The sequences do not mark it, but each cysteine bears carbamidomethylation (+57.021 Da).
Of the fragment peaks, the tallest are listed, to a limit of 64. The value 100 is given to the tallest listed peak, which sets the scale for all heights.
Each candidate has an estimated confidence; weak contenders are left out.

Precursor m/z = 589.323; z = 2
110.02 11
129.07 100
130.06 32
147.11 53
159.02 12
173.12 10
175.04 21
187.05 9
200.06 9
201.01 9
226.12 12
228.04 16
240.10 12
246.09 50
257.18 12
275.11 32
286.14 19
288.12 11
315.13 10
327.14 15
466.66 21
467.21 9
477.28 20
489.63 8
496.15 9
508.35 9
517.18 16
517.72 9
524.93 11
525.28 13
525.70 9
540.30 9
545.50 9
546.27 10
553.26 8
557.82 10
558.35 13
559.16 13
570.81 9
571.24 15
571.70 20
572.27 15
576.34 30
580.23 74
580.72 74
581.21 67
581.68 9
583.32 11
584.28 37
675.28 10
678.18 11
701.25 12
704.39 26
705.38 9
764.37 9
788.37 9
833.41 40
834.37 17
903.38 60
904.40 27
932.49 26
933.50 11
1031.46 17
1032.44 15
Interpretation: SGTVEKVGSSVK (99%)
Elemental formula: C49H88N14O19
Explained intensity: 42%
Protein match: Sorbitol dehydrogenase (SORD, Q00796)
Species: Homo sapiens
Observed mass: 1176.631 Da
Cleavage: one end was not made by the enzyme
Peak labels:
- 129.07: y1-H2O
- 580.23: p-H2O²⁺
- 147.11: y1
- 246.09: b3 or y2
- 833.41: y8
- 584.28: b6-H2O
- 576.34: y6
- 704.39: y7
- 932.49: y9 or b10
- 477.28: y5
- 1031.46: b11
- 834.37: y8 13C
- 228.04: b3-H2O
- 327.14: b4-H2O
- 558.35: y6-H2O
- 315.13: y3-H2O
- 705.38: y7 13C

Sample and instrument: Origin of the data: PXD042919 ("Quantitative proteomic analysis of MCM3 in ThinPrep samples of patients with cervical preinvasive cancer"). Sample species: Homo sapiens. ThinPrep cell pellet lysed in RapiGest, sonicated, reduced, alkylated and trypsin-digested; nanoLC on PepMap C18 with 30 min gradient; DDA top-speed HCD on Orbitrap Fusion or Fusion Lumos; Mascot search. Experimental condition: material: cervical cytology cells (ThinPrep liquid-based sample); method: Orbitrap Fusion Lumos, DDA. The protein sample was treated with trypsin for digestion. The fragment scans are low resolution (about ±0.5 m/z).